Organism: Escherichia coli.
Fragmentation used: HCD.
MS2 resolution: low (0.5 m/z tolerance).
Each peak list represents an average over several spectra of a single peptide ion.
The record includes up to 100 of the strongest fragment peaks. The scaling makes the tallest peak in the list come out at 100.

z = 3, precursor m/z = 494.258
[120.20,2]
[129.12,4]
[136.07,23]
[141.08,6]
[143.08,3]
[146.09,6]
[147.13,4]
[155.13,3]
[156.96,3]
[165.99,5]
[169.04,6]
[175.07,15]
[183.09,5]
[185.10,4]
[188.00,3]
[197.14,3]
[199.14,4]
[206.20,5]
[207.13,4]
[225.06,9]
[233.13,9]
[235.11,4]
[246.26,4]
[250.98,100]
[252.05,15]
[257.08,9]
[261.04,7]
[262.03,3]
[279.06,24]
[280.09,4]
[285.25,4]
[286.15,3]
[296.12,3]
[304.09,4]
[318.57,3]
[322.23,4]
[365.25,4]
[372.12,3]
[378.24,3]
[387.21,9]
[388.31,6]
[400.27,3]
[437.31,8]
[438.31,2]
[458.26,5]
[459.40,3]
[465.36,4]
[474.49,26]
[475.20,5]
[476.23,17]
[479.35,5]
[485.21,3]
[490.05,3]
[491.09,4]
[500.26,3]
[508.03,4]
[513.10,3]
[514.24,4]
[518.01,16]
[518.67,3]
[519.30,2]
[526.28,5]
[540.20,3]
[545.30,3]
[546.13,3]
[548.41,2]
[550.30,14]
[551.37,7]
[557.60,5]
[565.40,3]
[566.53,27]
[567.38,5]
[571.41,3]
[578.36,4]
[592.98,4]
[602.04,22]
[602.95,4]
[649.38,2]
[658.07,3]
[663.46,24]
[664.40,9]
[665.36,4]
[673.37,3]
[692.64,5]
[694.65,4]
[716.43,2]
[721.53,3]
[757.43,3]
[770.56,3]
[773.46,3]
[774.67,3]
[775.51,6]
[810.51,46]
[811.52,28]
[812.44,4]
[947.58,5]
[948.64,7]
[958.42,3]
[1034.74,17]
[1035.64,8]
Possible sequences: {"DYAPSHFLLYVR": "99%"}
PTMs: none
Chemical formula: C71H101N17O18
Monoisotopic mass: 1479.7510 Da
Matched intensity: 56%
Backbone bonds with an ion: 9 of 11
Protein match: Cellulose synthase operon protein C (bcsC, P37650)
Residues: 1123-1134
Species: Escherichia coli
Residues whose order the peaks leave open: D1-Y2, Y10-V11
Peak annotations: 120.20 [immonium F] | 136.07 [immonium Y] | 175.07 [y1+] | 250.98 [a2+] | 257.08 [y2-NH3+] | 279.06 [b2+] | 437.31 [y3+] | 438.31 [y3+ M+1] | 474.49 [y7++] | 518.01 [y8++] | 550.30 [y4+] | 551.37 [y4+ M+1] | 566.53 [y9++] | 602.04 [y10++] | 663.46 [y5+] | 664.40 [y5+ M+1] | 810.51 [y6+] | 811.52 [y6+ M+1] | 947.58 [y7+] | 1034.74 [y8+] | 1035.64 [y8+ M+1]